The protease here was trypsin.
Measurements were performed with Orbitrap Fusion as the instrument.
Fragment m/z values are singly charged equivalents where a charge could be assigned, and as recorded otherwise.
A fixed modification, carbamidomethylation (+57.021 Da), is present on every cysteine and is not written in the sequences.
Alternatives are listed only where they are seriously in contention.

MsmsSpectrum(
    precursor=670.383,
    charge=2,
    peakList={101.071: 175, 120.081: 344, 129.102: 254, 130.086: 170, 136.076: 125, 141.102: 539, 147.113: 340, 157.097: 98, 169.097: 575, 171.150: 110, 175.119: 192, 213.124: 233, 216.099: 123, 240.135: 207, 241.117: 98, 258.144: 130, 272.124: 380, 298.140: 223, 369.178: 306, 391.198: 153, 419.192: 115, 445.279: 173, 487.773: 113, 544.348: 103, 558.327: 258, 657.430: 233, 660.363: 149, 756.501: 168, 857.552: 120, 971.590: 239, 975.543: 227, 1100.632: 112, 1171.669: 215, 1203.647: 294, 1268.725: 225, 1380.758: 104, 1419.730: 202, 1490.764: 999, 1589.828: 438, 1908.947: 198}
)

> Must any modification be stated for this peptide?
No modification to report.

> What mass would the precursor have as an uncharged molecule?
Subtract 1.00728 from the m/z and multiply the result by 2: 1338.751 Da.

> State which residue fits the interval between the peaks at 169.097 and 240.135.
The separation is 71.038, consistent with alanine (A) at residue mass 71.037.

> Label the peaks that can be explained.
y1 = 147.11; y4 = 445.28; y5 = 544.35; y6 = 657.43; y7 = 756.50; y8 = 857.55; y9 = 971.59; y10 = 1100.63; y11 = 1171.67; y12 = 1268.73; b2 = 169.10; b3 = 240.14; b4 = 369.18; y1-18 = 129.10; y1-17 = 130.09; a2 = 141.10; internal PAE = 298.14

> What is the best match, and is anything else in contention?
  APAENTVLVNAIK - near certain

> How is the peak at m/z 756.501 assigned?
The signal at m/z 756.501 corresponds to y7, namely the last 7 residues (VLVNAIK), charge 1+.

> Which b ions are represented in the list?
b2, b3 and b4.

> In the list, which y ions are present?
y1, y4, y5, y6, y7, y8, y9, y10, y11 and y12.